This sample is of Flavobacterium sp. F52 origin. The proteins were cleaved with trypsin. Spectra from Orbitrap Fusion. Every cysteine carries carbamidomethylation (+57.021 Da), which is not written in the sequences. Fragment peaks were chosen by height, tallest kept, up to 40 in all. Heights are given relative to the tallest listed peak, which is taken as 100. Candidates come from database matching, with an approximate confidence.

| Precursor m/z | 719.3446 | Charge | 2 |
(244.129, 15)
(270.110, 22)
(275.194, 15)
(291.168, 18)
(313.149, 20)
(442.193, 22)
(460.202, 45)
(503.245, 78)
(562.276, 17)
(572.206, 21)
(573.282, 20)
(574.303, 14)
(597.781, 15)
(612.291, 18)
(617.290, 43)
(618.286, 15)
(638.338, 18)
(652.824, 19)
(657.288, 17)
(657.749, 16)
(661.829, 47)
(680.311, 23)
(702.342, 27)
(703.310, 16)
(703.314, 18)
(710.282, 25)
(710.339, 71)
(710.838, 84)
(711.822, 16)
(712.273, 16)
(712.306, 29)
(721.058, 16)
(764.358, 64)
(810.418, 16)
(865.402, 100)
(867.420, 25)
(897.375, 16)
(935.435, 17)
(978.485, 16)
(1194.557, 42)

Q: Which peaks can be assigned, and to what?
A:
244.13	b2
291.17	y3
313.15	b3-H2O
442.19	b4-H2O
460.20	b4
503.25	y5
573.28	b5
597.78	y11²⁺
617.29	y6
652.82	y12-H2O²⁺
661.83	y12²⁺
710.34	precursor-H2O²⁺
710.84	precursor-NH3²⁺
764.36	y7
865.40	y8
935.44	b8
978.49	y9
1194.56	y11

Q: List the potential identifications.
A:
#1 DKSELTFNPDGSK - 99%

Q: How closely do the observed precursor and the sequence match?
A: By calculation the m/z is 719.3464, which means an error of -2.6 ppm.

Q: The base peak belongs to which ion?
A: What appears at m/z 865.402 is y8, namely the last 8 residues (TFNPDGSK), charge 1+.

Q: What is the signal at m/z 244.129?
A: The peak at m/z 244.129 comes from b2, that is, the first 2 residues (DK), charge 1+.

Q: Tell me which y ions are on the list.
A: y3, y5, y6, y7, y8, y9, y11 and y12.